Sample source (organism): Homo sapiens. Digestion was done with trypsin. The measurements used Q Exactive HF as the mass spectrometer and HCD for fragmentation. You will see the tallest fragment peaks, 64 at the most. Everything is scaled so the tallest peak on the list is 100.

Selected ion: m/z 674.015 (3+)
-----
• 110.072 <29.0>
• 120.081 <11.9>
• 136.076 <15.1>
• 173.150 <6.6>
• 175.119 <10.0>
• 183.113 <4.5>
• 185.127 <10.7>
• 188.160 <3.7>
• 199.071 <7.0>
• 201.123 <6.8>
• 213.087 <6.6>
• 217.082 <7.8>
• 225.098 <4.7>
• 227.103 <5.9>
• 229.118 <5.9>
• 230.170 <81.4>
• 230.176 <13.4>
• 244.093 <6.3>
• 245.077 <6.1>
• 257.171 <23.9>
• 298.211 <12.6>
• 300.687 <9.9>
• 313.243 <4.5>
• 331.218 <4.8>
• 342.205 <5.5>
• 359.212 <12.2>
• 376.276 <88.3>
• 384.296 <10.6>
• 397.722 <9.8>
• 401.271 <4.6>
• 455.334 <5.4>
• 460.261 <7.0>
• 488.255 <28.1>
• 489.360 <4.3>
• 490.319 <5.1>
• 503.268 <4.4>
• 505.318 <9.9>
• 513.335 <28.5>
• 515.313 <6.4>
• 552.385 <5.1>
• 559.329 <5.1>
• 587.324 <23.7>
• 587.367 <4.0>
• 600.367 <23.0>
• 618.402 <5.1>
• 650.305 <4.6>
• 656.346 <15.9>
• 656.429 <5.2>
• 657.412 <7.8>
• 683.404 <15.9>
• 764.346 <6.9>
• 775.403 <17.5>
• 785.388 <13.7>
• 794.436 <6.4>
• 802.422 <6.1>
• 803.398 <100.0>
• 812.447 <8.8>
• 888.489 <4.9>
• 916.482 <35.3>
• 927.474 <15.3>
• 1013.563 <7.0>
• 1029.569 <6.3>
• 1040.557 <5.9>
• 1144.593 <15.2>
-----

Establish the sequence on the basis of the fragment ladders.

Neutral mass 2019.023 Da (precursor m/z 674.015, 3+).

y series, read from the C-terminus, starting from water plus a proton (19.018):
y1 376.276: +357.258 = K(+229.16)
y2 513.335: +137.059 = H
y3 600.367: +87.032 = S
From the last y ion to the intact peptide (MH+): 1419.66 = an unassigned stretch

b-ion series, N-terminus onward, starting at 1.007 (a proton):
b1 359.212: +358.205 = E with the terminal +229.16
b2 488.255: +129.043 = E
b3 587.324: +99.069 = V
b5 803.398: +216.074 = a gap (could be D + T, or E + S, in either order)
b6 916.482: +113.084 = L/I
b7 1029.569: +113.087 = L/I
b8 1144.593: +115.024 = D

From b 1144.593, y 600.367 and the neutral mass: 276.08 = a gap (could be E + M(+15.99), in either order)

So far the sequence reads (+229.16)-EEV<216.074>LLD<276.08>SHK(+229.16), with masses in place of the unread parts. Read L as L or I.

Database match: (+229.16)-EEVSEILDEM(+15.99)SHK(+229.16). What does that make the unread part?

SE weighs 216.075, for the gap of 216.074.
EM(+15.99) weighs 276.078, for the gap of 276.08.
The whole peptide comes to 2019.024 Da, against 2019.023 measured.

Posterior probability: 99%
Fragment assignments:
110.07 imm H
199.07 internal-SE-H2O
201.12 internal-EV-CO
217.08 internal-SE
225.10 internal-SH
229.12 internal-EV
230.17 tag ion
245.08 internal-DE
257.17 y2++
300.69 y3++
331.22 a1+
342.21 internal-ILD
359.21 b1+
376.28 y1+
460.26 a2+
488.26 b2+
513.34 y2+
559.33 a3+
587.32 b3+
600.37 y3+
656.35 b4-H2O+
683.40 y4-CH4SO+
775.40 a5+
785.39 b5-H2O+
803.40 b5+
812.45 y5-CH4SO+
888.49 a6+
916.48 b6+
927.47 y6-CH4SO+
1029.57 b7+
1040.56 y7-CH4SO+
1144.59 b8+